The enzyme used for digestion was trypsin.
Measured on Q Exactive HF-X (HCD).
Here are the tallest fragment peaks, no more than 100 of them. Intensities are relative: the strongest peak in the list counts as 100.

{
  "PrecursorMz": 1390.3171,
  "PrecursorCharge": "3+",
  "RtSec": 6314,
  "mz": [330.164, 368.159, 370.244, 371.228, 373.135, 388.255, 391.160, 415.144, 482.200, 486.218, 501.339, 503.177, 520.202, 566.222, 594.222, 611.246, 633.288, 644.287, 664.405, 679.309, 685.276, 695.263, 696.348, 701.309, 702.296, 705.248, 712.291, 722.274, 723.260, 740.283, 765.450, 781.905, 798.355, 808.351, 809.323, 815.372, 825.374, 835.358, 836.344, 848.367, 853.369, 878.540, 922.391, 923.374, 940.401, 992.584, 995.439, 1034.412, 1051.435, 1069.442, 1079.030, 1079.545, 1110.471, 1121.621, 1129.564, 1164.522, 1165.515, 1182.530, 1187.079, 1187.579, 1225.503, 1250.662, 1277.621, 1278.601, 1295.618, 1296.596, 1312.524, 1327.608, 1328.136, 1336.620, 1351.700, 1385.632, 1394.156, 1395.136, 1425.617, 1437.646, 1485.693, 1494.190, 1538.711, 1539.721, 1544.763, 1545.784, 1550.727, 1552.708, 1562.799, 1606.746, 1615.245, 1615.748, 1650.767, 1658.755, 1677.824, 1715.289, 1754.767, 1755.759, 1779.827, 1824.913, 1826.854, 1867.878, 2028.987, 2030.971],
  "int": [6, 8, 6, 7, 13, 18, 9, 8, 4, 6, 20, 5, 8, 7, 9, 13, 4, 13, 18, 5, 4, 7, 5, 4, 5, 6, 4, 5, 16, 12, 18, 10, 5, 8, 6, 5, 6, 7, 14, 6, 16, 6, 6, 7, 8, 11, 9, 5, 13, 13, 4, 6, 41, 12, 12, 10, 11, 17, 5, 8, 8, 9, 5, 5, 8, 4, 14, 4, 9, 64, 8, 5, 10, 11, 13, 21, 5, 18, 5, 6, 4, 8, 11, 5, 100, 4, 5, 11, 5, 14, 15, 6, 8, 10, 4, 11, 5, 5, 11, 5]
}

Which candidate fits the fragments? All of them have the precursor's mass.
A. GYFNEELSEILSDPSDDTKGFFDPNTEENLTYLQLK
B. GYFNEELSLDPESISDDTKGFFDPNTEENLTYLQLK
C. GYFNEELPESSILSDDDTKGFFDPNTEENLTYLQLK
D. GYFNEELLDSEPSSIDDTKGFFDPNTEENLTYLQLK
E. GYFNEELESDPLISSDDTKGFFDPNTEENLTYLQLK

A fits best.

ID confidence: very strong
Peak annotations:
330.164	int ELS
368.159	b3
370.244	y3-H2O
371.228	y3-NH3
373.135	int NEE
388.255	y3
391.160	int FNE
415.144	int DPSD
482.200	b4
486.218	int NEEL
501.339	y4
520.202	int FNEE
594.222	b5-NH3
611.246	b5
644.287	int PSDDTK
664.405	y5
685.276	int PNTEEN
712.291	a6
722.274	b6-H2O
723.260	b6-NH3
740.283	b6
765.450	y6
781.905	y13^2
825.374	a7
835.358	b7-H2O
836.344	b7-NH3
853.369	b7
878.540	y7
922.391	b8-H2O
923.374	b8-NH3
940.401	b8
992.584	y8
1051.435	b9-H2O
1069.442	b9
1079.030	y18^2
1121.621	y9
1129.564	y19^2
1164.522	b10-H2O
1165.515	b10-NH3
1182.530	b10
1187.079	y20^2
1187.579	y20^2+i
1250.662	y10
1277.621	b11-H2O
1278.601	b11-NH3
1295.618	b11
1327.608	y23-H2O^2
1328.136	y23-NH3^2
1336.620	y23^2
1351.700	y11
1385.632	y24-NH3^2
1394.156	y24^2
1437.646	y25^2
1485.693	y26-NH3^2
1494.190	y26^2
1545.784	y13-NH3
1550.727	y27^2
1562.799	y13
1606.746	y28-NH3^2
1615.245	y28^2
1615.748	y28^2+i
1677.824	y14
1779.827	y31^2
1824.913	y15
2028.987	y17